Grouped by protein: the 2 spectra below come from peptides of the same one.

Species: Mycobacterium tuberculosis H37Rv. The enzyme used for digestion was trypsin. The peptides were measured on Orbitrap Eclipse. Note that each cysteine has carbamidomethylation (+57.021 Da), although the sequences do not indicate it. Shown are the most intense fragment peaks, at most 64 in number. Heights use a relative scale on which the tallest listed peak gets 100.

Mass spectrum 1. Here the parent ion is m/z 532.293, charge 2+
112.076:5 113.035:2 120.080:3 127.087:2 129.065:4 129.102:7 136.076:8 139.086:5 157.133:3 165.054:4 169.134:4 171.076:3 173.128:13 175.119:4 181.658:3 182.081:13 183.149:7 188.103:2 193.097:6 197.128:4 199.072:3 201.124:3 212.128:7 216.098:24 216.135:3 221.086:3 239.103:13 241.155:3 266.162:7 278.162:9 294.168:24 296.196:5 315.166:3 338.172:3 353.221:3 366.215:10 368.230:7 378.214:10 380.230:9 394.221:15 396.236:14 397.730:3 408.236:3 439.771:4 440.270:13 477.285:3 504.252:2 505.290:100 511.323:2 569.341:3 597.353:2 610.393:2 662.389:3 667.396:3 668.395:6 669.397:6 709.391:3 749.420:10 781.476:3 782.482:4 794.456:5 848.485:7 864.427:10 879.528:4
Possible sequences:
#1 TNVSKPVVGY, 99%
Annotation:
112.076 5 unknown
113.035 2 unknown
120.080 3 unknown
127.087 2 unknown
129.065 4 unknown
129.102 7 unknown
136.076 8 Y immonium
139.086 5 unknown
157.133 3 unknown
165.054 4 unknown
169.134 4 unknown
171.076 3 unknown
173.128 13 unknown
175.119 4 unknown
181.658 3 unknown
182.081 13 y1
183.149 7 unknown
188.103 2 a2
193.097 6 unknown
197.128 4 unknown
199.072 3 b2-NH3
201.124 3 unknown
212.128 7 unknown
216.098 24 b2
216.135 3 unknown
221.086 3 unknown
239.103 13 y2
241.155 3 unknown
266.162 7 unknown
278.162 9 unknown
294.168 24 unknown
296.196 5 internal-PVV
315.166 3 b3
338.172 3 y3
353.221 3 internal-PVVG
366.215 10 unknown
368.230 7 unknown
378.214 10 unknown
380.230 9 unknown
394.221 15 unknown
396.236 14 unknown
397.730 3 unknown
408.236 3 unknown
439.771 4 unknown
440.270 13 unknown
477.285 3 unknown
504.252 2 unknown
505.290 100 unknown
511.323 2 unknown
569.341 3 unknown
597.353 2 unknown
610.393 2 unknown
662.389 3 y6
667.396 3 unknown
668.395 6 unknown
669.397 6 unknown
709.391 3 b7-NH3
749.420 10 y7
781.476 3 unknown
782.482 4 unknown
794.456 5 unknown
848.485 7 y8
864.427 10 unknown
879.528 4 unknown

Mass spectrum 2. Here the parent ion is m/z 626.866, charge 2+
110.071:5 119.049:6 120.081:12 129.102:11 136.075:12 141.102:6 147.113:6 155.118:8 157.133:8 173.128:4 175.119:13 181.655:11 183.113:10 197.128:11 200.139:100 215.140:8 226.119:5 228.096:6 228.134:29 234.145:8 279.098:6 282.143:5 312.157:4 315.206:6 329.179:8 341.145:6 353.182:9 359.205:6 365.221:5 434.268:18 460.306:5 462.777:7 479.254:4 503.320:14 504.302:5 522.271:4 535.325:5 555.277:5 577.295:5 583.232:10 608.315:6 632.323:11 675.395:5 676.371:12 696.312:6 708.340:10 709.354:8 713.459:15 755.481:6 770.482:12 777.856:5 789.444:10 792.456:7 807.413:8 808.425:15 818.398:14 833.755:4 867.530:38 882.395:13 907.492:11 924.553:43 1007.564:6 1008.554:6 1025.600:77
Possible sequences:
#1 NITGPGPIGLVSK, 99%
Annotation:
110.071 5 unknown
119.049 6 unknown
120.081 12 unknown
129.102 11 y1-H2O
136.075 12 unknown
141.102 6 unknown
147.113 6 y1
155.118 8 unknown
157.133 8 unknown
173.128 4 unknown
175.119 13 unknown
181.655 11 unknown
183.113 10 unknown
197.128 11 internal-IT-H2O
200.139 100 a2
215.140 8 internal-IT
226.119 5 unknown
228.096 6 unknown
228.134 29 b2
234.145 8 y2
279.098 6 unknown
282.143 5 unknown
312.157 4 b3-NH3
315.206 6 y3-H2O
329.179 8 b3
341.145 6 unknown
353.182 9 unknown
359.205 6 unknown
365.221 5 internal-PGPI
434.268 18 y9++
460.306 5 unknown
462.777 7 y10++
479.254 4 unknown
503.320 14 y5
504.302 5 y11-H2O++
522.271 4 b6-H2O
535.325 5 internal-PGPIGL
555.277 5 unknown
577.295 5 unknown
583.232 10 unknown
608.315 6 unknown
632.323 11 unknown
675.395 5 unknown
676.371 12 unknown
696.312 6 unknown
708.340 10 unknown
709.354 8 unknown
713.459 15 y7
755.481 6 unknown
770.482 12 y8
777.856 5 unknown
789.444 10 unknown
792.456 7 unknown
807.413 8 unknown
808.425 15 unknown
818.398 14 unknown
833.755 4 unknown
867.530 38 y9
882.395 13 unknown
907.492 11 unknown
924.553 43 y10
1007.564 6 unknown
1008.554 6 unknown
1025.600 77 y11

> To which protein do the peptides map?
Succinate--CoA ligase [ADP-forming] subunit alpha (sucD, P9WGC7).

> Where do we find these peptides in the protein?
NITGPGPIGLVSK (155-167), TNVSKPVVGY (236-245).

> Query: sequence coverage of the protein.
Sequence coverage: 23/303 residues, 8%.